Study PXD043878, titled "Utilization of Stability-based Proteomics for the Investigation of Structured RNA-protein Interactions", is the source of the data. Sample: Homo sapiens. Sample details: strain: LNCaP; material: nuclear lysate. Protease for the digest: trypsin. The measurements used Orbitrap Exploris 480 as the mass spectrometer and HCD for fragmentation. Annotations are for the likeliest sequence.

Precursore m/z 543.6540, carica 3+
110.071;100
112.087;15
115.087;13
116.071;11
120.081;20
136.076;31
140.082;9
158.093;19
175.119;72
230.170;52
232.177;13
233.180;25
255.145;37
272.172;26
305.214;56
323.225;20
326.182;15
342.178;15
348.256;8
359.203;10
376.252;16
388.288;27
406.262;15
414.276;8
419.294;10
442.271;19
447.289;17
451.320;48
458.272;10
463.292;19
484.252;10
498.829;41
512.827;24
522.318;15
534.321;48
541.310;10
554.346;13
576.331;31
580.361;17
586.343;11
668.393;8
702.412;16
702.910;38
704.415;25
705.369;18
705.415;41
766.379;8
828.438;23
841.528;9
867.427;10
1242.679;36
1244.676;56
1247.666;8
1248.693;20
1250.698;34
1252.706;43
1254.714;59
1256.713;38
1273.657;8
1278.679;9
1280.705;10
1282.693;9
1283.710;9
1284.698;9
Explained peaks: {"y1": 175.119, "y2": 272.172, "y3": 359.203, "y4": 458.272, "b3++": 463.292, "b4++": 512.827, "b5++": 586.343, "y1-NH3": 158.093, "y2-NH3": 255.145, "y3-NH3": 342.178, "y5-CH4SO": 541.310, "y8-CH4SO": 828.438, "precursor-CH4SO+++": 522.318, "Imm-R-NH3": 112.087, "cleaved tag": 305.214}
Proposed sequence: [TMTpro]-K[TMTpro]GMVM[Oxidation]VSPR
Conf.: very strong, 99%
Mods: a TMTpro tag on the N-terminus, a TMTpro tag on K1 and oxidation on M5 | Elemental formula: C58[13C]14H127N15[15N]4O18S2 | Explained intensity: 24% | Backbone bonds with an ion: 6 of 8 | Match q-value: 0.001 | Source protein: GTP-binding protein 1 (GTPBP1, O00178) | Position in protein: 475-483 | Measured neutral mass: 1627.940 Da | Stretches of unproven order: K1-M3